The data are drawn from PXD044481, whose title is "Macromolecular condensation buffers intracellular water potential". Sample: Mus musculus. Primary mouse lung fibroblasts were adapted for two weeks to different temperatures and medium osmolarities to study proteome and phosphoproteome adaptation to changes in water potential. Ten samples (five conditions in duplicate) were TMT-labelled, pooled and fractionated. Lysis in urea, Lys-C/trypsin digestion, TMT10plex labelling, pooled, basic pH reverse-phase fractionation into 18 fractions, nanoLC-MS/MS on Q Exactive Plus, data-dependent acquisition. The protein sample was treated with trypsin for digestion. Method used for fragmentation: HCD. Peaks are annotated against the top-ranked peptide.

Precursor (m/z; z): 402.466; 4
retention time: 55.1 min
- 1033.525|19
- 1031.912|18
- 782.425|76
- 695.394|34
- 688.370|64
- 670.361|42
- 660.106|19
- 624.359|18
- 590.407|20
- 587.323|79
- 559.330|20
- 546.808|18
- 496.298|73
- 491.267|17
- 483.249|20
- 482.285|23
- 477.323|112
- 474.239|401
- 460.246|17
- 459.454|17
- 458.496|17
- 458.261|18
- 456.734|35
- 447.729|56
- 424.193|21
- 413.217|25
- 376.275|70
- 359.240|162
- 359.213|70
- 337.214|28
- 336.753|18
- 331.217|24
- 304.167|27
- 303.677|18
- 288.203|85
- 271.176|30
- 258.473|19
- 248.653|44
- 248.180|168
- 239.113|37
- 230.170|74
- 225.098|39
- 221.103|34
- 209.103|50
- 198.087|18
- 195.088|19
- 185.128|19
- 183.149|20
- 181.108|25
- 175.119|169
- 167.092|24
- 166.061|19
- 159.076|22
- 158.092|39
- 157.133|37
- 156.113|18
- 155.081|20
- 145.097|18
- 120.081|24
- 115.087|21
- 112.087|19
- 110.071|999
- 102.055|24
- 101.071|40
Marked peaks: 101.071 = imm Q; 102.055 = imm E; 110.071 = imm H; 112.087 = imm R-NH3; 157.133 = internal AL-CO; 158.092 = y1-NH3; 159.076 = internal SA; 175.119 = y1; 181.108 = internal HA-CO; 185.128 = internal AL; 209.103 = internal HA; 221.103 = internal TH-H2O; 225.098 = internal HS; 230.170 = cleaved tag; 239.113 = internal TH; 248.653 = y4(2+); 271.176 = y2-NH3; 288.203 = y2; 304.167 = y5-NH3(2+); 331.217 = a1; 359.213 = b1; 359.240 = y3; 413.217 = b5(2+); 424.193 = internal HSAQ; 447.729 = b6-H2O(2+); 456.734 = b6(2+); 460.246 = y8(2+); 474.239 = b2; 483.249 = b7-H2O(2+); 496.298 = y4; 559.330 = a3; 587.323 = b3; 624.359 = y5; 670.361 = b4-H2O; 688.370 = b4; 695.394 = y6; 782.425 = y7
Matches: {"[TMT6plex]-EDITHSAQHALR": 0.99}
Formula: C65[13C]4H112N21[15N]O22 | Calculated monoisotopic mass: 1605.8426 Da | Share of listed intensity explained: 79% | Bonds covered: 11 of 11 | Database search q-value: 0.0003 | Neutral mass: 1605.835 Da